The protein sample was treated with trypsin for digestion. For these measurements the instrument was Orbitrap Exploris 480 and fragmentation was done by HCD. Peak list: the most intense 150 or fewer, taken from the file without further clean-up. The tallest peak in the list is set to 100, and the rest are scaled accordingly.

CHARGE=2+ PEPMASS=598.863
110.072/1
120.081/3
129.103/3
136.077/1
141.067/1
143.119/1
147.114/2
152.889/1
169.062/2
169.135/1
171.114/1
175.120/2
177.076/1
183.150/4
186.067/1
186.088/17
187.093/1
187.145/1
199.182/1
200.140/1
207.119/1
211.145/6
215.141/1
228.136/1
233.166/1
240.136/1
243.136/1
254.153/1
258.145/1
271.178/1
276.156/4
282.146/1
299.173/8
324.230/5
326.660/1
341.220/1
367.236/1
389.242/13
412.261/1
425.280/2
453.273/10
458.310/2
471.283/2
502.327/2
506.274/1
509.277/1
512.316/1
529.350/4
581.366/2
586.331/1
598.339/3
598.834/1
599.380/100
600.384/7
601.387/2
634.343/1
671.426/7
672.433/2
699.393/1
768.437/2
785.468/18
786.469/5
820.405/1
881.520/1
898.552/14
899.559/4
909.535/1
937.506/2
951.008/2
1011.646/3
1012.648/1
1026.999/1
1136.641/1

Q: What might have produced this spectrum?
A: ANILNAAAGLLR (confidence 99%)

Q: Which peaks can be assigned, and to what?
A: 143.119 -> int. GL-CO | 169.062 -> b(2)-NH3 | 171.114 -> int. GL | 175.120 -> y(1) | 186.088 -> b(2) | 187.093 -> b(2) isotope | 200.140 -> int. NI-CO | 228.136 -> int. NI | 271.178 -> a(3) | 282.146 -> b(3)-NH3 | 299.173 -> b(3) | 341.220 -> int. NIL | 412.261 -> b(4) | 458.310 -> y(4) | 509.277 -> b(5)-NH3 | 512.316 -> y(5)-NH3 | 529.350 -> y(5) | 671.426 -> y(7) | 672.433 -> y(7) isotope | 768.437 -> y(8)-NH3 | 785.468 -> y(8) | 786.469 -> y(8) isotope | 881.520 -> y(9)-NH3 | 898.552 -> y(9) | 899.559 -> y(9) isotope | 1011.646 -> y(10) | 1012.648 -> y(10) isotope

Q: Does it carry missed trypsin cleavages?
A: Count: 0.

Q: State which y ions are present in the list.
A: y1, y4, y5, y7, y8, y9 and y10.